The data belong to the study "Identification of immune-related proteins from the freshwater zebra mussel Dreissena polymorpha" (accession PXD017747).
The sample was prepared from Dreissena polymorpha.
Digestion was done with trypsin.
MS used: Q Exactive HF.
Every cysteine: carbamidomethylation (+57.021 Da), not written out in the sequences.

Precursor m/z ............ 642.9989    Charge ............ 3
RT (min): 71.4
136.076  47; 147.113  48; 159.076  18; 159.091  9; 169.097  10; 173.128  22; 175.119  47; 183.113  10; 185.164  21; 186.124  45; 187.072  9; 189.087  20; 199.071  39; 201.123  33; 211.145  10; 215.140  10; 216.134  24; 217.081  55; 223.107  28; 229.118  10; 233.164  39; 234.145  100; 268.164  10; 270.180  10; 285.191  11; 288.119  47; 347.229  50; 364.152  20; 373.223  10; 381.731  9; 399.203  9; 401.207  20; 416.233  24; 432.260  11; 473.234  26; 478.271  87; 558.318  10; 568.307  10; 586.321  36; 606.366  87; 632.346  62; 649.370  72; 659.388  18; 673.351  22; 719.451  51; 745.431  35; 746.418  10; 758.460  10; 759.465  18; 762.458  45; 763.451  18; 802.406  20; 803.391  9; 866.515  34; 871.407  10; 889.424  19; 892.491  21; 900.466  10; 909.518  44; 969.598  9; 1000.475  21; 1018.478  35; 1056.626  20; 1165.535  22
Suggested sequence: GKTGEISESEFIK(carb)MLSK, 90%
Modifications: carbamylation on K13 | Formula: C83H139N21O29S | Monoisotopic mass: 1925.9768 Da | Precursor mass error: -1.0 ppm | Explained intensity: 65% | Source protein: EF-hand domain-containing protein (DPMN_065613, A0A9D3YSH6) | Organism: Dreissena polymorpha | Observed mass: 1925.975 Da | Residues whose order the peaks leave open: G1-K2, T3-E5, E8-S9
Ion assignments:
m/z 234.145: y(2)
m/z 478.271: y(4)
m/z 649.370: y(5)
m/z 632.346: y(5)-NH3
m/z 217.081: internal SE
m/z 347.229: y(3)
m/z 147.113: y(1)
m/z 288.119: internal TGE
m/z 186.124: b(2)
m/z 762.458: y(6)
m/z 909.518: y(7)
m/z 199.071: internal SE-H2O
m/z 586.321: b(6)
m/z 1018.478: b(10)
m/z 745.431: y(6)-NH3
m/z 201.123: internal IS
m/z 473.234: b(5)
m/z 416.233: internal IK(carb)M
m/z 216.134: y(2)-H2O
m/z 1165.535: b(11)
m/z 673.351: b(7)
m/z 173.128: internal IS-CO
m/z 892.491: y(7)-NH3
m/z 189.087: internal SE-CO
m/z 364.152: internal SEF
m/z 889.424: b(9)
m/z 159.076: internal TG
m/z 285.191: internal IK(carb)
m/z 432.260: internal FIK(carb)
m/z 871.407: b(9)-H2O
m/z 568.307: b(6)-H2O
m/z 183.113: internal IS-H2O
m/z 169.097: b(2)-NH3
m/z 373.223: y(6)-NH3^2
m/z 381.731: y(6)^2
m/z 187.072: internal GE